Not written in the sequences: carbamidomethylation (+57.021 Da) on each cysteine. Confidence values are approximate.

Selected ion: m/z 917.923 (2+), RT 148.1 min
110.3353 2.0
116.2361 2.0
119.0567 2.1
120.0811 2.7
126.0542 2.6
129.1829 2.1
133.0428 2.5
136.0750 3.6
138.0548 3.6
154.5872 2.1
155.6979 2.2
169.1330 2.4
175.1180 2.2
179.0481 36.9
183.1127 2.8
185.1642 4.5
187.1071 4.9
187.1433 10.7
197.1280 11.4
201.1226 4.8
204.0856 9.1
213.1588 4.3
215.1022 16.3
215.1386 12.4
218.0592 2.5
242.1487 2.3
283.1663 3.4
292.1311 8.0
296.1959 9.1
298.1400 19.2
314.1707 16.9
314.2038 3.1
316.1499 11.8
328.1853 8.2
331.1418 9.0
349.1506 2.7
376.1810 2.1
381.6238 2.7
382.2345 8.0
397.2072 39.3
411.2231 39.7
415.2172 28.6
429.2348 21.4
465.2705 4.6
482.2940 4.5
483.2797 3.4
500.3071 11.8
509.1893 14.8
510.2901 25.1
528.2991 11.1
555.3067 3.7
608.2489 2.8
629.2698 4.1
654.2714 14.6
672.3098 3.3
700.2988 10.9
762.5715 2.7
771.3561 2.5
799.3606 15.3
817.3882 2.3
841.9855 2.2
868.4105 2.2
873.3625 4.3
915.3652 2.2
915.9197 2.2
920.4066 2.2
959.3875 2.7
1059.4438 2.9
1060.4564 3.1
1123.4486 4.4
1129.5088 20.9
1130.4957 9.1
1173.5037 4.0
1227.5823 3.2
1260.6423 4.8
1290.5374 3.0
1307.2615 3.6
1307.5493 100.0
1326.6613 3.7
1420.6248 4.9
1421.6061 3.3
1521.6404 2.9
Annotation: 179.0481 y1, 292.1311 y2, 349.1506 y3, 509.1893 y4, 608.2489 y5, 873.3625 y8, 1123.4486 y10, 1307.5493 y12, 654.2714 y12^2, 1420.6248 y13, 215.1022 b2, 314.1707 b3, 415.2172 b4, 528.2991 b5, 1227.5823 b12, 1326.6613 b13, 331.1418 y3-H2O, 397.2072 b4-H2O, 510.2901 b5-H2O, 187.1071 a2, 500.3071 a5, 183.1127 internal VT-H2O, 187.1433 internal TL-CO, 197.1280 internal TL-H2O, 201.1226 internal VT, 215.1386 internal TL, 218.0592 internal CG, 296.1959 internal VTL-H2O, 298.1400 internal DVT-H2O, 314.2038 internal VTL, 316.1499 internal DVT, 429.2348 internal DVTL, 133.0428 immonium C(cam), 136.0750 immonium Y
First choice: VDVTLPSSYHGAVCGLC
Match probability: 99%
Alternative assignments: nothing close
Calculated monoisotopic mass: 1833.8390 Da | Explained intensity: 67% | Protein match: IgGFc-binding protein (FCGBP, Q9Y6R7) | Protein's organism: Homo sapiens | Neutral mass: 1833.831 Da | Order not shown by the fragments: V1-D2, P6-S7, S8-Y9, H10-A12

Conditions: Taxon: Homo sapiens. The fragments were produced by HCD.